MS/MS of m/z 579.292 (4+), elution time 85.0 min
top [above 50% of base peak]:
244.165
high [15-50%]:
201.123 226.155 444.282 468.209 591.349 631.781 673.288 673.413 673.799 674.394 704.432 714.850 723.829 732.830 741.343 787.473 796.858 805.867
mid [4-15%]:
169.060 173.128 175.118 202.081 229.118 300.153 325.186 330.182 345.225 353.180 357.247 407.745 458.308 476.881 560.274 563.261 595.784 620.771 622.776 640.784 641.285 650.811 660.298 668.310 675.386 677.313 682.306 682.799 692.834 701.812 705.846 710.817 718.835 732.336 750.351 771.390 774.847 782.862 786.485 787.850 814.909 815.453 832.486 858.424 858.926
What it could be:
1) EGALDLSSLGAIDTTQLFSLPK with a calcium ion in place of two protons (+37.947 Da); the site is not settled, probability 40%
Marked peaks: 169.06: b2-H2O+, 226.16: y2-H2O+, 244.17: y2+, 300.15: int(ALD), 353.18: b4-H2O+, 357.25: y3+, 407.75: y7-H2O++, 444.28: y4+, 468.21: b5-H2O+, 591.35: y5+, 650.81: y11++, 668.31: b7-H2O+, 704.43: y6+, 705.85: y13-H2O++, 714.85: y13++, 771.39: y14++, 814.91: y15++, 815.45: y7-NH3+, 832.49: y7+, 858.42: y16++, 858.93: y16++ M+1

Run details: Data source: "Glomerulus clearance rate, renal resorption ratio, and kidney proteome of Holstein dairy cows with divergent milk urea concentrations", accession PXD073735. The sample comes from Bos taurus. Protease: trypsin. Spectrometer: Q Exactive HF.